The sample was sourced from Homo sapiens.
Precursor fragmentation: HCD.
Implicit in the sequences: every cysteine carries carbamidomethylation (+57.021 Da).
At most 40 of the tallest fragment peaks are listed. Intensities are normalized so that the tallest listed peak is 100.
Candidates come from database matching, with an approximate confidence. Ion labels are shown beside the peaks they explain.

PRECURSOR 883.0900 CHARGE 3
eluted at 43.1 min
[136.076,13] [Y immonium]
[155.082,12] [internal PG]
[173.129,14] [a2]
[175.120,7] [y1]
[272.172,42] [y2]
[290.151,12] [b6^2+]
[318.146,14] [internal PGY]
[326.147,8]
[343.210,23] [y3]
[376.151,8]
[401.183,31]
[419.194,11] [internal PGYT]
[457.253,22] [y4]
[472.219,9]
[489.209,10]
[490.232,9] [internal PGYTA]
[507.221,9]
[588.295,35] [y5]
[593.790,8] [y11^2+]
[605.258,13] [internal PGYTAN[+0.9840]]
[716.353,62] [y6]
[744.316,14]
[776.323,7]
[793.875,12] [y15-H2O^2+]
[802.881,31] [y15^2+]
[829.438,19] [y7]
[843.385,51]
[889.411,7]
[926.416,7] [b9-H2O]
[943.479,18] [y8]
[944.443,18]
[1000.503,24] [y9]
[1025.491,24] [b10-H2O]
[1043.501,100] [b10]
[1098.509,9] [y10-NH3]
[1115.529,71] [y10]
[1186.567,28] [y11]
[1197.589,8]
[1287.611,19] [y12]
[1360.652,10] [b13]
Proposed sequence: SIPGSHAMYVPGYTAN[+0.9840]GNIQMNAPR
ID confidence: confident
Formula: C114H175N33O36S2
Calculated monoisotopic mass: 2646.2319 Da
Precursor mass error: +6.1 ppm
Bond coverage: 14 of 24
Source protein: Calcium-activated chloride channel regulator 2 (CLCA2, Q9UQC9)
Location: 703-727
Protein's organism: Homo sapiens
Residues the ladder does not order: S1-H6, A7-V10, P11-Y13